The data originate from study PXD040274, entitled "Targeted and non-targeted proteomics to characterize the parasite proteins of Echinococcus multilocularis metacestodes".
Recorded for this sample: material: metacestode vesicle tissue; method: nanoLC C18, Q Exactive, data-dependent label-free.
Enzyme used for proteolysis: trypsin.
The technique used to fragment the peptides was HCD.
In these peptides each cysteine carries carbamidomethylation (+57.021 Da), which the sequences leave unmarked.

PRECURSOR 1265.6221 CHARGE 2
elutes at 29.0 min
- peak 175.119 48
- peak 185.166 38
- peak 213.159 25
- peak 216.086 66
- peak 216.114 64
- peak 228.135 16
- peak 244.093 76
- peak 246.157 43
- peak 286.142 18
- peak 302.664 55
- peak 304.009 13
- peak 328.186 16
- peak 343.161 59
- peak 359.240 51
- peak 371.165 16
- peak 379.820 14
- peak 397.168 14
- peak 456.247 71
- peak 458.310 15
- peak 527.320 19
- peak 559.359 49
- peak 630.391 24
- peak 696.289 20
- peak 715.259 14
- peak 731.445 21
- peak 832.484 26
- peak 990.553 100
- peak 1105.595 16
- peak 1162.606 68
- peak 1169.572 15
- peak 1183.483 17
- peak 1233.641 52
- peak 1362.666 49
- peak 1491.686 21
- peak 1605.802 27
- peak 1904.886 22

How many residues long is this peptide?
Number of residues: 25.

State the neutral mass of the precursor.
With 1.00728 as the proton mass, (m/z − 1.00728) × 2 = 2529.230 Da.

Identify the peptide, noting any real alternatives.
- LVQDVANNANEEAGDGTTTATVLAR	almost certain, 99%

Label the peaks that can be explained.
175.119 is y1, 185.166 is a2, 213.159 is b2, 228.135 is VQ internal, 244.093 is QD internal, 246.157 is y2, 286.142 is DVA internal, 343.161 is VQD internal, 359.240 is y3, 371.165 is ANNA internal, 456.247 is b4, 458.310 is y4, 559.359 is y5, 630.391 is y6, 731.445 is y7, 832.484 is y8, 990.553 is y10, 1105.595 is y11, 1162.606 is y12, 1233.641 is y13, 1362.666 is y14, 1605.802 is y16, 1904.886 is y19